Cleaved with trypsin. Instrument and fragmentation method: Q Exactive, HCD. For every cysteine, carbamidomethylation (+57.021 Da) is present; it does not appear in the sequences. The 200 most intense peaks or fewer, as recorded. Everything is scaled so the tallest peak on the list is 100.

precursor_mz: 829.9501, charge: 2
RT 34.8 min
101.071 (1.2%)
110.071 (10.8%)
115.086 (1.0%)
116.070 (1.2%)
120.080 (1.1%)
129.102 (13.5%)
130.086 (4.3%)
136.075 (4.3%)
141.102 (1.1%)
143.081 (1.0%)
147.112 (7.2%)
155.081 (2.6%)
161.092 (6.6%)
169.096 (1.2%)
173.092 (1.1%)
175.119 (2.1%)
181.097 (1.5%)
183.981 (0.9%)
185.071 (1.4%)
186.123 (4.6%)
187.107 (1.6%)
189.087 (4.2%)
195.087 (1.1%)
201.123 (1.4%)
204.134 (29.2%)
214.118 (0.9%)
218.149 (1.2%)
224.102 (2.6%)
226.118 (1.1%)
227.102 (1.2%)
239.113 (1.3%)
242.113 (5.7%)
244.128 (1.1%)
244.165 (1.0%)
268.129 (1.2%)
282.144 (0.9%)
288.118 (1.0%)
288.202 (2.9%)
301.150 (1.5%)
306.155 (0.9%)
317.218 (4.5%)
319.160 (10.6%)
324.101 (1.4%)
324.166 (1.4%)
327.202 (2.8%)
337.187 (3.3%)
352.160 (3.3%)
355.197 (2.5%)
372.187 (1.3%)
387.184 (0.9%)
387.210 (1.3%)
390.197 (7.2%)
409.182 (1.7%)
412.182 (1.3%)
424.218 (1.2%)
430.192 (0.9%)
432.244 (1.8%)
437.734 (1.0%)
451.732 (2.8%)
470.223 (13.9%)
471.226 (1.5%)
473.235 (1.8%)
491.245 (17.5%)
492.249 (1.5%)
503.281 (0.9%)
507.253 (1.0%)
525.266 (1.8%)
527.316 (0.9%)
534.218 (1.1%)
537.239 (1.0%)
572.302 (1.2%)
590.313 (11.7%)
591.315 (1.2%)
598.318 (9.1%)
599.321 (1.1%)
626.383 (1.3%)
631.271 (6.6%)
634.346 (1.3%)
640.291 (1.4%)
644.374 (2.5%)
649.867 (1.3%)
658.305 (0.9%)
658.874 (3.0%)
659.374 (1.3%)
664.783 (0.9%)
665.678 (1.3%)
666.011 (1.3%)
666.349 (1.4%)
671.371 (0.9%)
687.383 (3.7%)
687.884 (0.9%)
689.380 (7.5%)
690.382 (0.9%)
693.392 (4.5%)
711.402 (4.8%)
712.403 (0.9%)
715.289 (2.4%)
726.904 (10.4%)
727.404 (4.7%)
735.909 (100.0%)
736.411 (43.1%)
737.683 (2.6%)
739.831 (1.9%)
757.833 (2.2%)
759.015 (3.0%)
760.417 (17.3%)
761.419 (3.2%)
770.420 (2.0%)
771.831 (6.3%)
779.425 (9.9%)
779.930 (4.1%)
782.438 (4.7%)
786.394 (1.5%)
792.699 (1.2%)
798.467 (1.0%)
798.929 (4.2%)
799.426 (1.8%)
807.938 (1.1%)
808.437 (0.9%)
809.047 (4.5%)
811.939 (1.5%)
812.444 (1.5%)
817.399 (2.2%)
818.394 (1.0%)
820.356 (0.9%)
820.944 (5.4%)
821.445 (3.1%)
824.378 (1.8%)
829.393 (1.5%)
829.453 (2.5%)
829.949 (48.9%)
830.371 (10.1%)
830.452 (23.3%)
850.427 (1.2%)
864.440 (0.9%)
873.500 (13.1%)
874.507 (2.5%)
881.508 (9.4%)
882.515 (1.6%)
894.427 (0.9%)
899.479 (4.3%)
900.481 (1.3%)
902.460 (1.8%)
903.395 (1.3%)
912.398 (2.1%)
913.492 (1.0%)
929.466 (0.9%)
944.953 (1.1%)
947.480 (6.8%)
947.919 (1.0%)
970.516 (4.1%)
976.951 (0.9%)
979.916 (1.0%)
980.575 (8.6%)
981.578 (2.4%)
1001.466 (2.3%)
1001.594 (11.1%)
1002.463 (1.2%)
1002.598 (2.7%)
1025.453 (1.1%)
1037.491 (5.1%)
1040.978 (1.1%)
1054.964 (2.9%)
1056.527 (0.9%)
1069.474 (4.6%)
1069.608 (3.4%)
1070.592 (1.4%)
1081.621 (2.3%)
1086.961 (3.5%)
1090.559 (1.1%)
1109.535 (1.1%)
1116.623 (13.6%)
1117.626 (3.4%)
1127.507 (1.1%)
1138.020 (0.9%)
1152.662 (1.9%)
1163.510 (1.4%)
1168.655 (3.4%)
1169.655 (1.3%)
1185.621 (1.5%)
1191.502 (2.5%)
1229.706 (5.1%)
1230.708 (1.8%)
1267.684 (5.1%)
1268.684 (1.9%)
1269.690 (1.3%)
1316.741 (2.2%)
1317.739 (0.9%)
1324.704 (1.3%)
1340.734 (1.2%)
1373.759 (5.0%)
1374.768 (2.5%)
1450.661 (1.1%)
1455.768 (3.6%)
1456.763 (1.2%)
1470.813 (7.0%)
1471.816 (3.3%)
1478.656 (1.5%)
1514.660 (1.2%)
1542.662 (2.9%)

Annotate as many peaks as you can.
- y_15(2+), 735.909
- p(2+), 829.949
- y_15(2+) 13C, 736.411
- y_2, 204.134
- p(2+) 13C, 830.452
- y_5, 491.245
- y_8, 760.417
- int. PGSLD, 470.223
- y_11, 1116.623
- y_1-H2O, 129.102
- y_9, 873.500
- y_6, 590.313
- y_10, 1001.594
- y_3, 319.160
- y_15-H2O(2+), 726.904
- y_16(2+), 779.425
- int. PGSLDK, 598.318
- y_7, 689.380
- y_1, 147.112
- y_4, 390.197
- y_15, 1470.813
- a_2, 161.092
- int. SPG, 242.113
- p-H2O(2+), 820.944
- y_12, 1229.706
- y_14, 1373.759
- y_15-H2O(2+) 13C, 727.404
- y_2-H2O, 186.123
- b_9, 899.479
- y_1-NH3, 130.086
- b_2, 189.087
- b_10, 970.516
- y_16(2+) 13C, 779.930
- y_14(2+), 687.383
- b_15, 1455.768
- b_12, 1168.655
- y_11 13C, 1117.626
- y_15 13C, 1471.816
- y_8 13C, 761.419
- p-H2O(2+) 13C, 821.445
- y_13(2+), 658.874
- y_10 13C, 1002.598
- int. SPG-H2O, 224.102
- int. PG, 155.081
- y_14 13C, 1374.768
- y_9 13C, 874.507
- int. PGSL, 355.197
- y_13, 1316.741
- y_16-H2O(2+), 770.420
- y_5-H2O, 473.235
- y_12 13C, 1230.708
- b_6-H2O, 525.266
- y_2-NH3, 187.107
- y_3-H2O, 301.150
- b_8, 786.394
- y_5 13C, 492.249
- int. PGSLD 13C, 471.226
- b_7-H2O, 640.291
- int. SL, 201.123
- b_9 13C, 900.481
- y_4-H2O, 372.187
- b_12 13C, 1169.655
- b_5-H2O, 412.182
- y_13(2+) 13C, 659.374
- y_13-H2O(2+), 649.867
- b_14, 1340.734
- y_6 13C, 591.315
- b_15 13C, 1456.763
- b_3-H2O, 268.129
- y_6-H2O, 572.302
- int. DK, 244.128
- int. TA, 173.092
- int. PGSLDK 13C, 599.321
- int. TAD, 288.118
- y_7 13C, 690.382
- b_5, 430.192
- int. VTAD, 387.184
- y_7-H2O, 671.371
- b_7, 658.305
- y_14(2+) 13C, 687.884
- y_13 13C, 1317.739

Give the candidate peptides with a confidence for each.
* TSPGSLDKIAVVTADGK - very strong, 99%

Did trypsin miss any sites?
1, located after K8.

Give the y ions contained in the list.
y1, y2, y3, y4, y5, y6, y7, y8, y9, y10, y11, y12, y13, y14, y15 and y16.